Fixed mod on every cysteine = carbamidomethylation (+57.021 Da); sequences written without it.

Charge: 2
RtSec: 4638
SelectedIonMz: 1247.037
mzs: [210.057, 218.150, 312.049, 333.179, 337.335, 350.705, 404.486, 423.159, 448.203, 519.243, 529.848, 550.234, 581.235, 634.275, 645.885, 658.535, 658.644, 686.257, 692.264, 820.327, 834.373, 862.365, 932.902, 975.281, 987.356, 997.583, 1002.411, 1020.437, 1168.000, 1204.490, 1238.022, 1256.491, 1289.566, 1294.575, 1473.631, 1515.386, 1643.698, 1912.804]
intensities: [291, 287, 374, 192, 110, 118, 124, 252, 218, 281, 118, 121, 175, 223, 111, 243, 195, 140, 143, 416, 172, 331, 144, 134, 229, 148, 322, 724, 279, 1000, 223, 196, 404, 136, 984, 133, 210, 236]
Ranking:
* GTP[Oxidation]GHDGPDGIP[Oxidation]GVP[Oxidation]GVDGEDADDAK (0.35)
Matched peaks: 218.150: y2, 333.179: y3, 423.159: P[Oxidation]GHD internal, 448.203: y4, 519.243: y5, 581.235: b6, 634.275: y6, 820.327: y8, 1002.411: b11-H2O, 1020.437: b11, 1168.000: y24²⁺, 1204.490: y12, 1238.022: precursor-H2O²⁺, 1289.566: b14, 1473.631: y15, 1912.804: y20

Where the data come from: The study's record names Caenorhabditis elegans and Homo sapiens. The digesting enzyme was trypsin. Spectra from Q Exactive HF, fragmentation method HCD.